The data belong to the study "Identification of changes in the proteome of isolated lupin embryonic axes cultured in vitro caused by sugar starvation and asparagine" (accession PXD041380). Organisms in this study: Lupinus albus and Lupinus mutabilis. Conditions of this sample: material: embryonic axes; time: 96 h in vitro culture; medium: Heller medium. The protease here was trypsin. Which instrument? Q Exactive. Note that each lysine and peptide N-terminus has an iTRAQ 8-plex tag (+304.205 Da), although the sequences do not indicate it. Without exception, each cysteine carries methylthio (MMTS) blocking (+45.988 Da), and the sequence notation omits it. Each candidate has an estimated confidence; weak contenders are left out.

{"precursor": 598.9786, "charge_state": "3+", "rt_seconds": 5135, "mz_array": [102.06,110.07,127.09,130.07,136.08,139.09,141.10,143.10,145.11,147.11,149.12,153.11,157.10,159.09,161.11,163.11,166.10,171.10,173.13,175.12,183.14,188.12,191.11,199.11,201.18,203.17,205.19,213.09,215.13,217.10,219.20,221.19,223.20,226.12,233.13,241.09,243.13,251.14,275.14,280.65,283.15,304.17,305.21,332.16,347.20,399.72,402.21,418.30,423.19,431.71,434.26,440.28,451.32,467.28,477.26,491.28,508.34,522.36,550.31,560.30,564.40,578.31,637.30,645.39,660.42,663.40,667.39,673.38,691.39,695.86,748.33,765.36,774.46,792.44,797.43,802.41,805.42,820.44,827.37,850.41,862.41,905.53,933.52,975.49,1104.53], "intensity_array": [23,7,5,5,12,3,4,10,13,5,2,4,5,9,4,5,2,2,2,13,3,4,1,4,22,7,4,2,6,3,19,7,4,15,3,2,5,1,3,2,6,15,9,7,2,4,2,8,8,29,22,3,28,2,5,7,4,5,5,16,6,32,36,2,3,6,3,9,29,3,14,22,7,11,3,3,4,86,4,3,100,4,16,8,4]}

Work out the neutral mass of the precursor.
Mass (neutral) 1793.914 Da, computed as (m/z − 1.00728) × 3.

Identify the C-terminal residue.
The residue is arginine (R).

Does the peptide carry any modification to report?
Nope.

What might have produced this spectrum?
EGSLELPQGFEER [99%]

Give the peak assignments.
- 175.12: y1
- 226.12: int. PQ
- 243.13: int. LE
- 305.21: whole tag
- 423.19: y7-NH3²⁺
- 431.71: y7²⁺
- 434.26: b1
- 491.28: b2
- 550.31: a3
- 560.30: b3-H2O
- 578.31: b3
- 637.30: y5
- 663.40: a4
- 673.38: b4-H2O
- 691.39: b4
- 765.36: y6
- 792.44: a5
- 820.44: b5
- 862.41: y7
- 905.53: a6
- 933.52: b6
- 975.49: y8
- 1104.53: y9

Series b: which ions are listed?
b1, b2, b3, b4, b5 and b6.

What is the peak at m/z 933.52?
Peak m/z 933.52 -> b6: the first 6 residues (EGSLEL), charge 1+.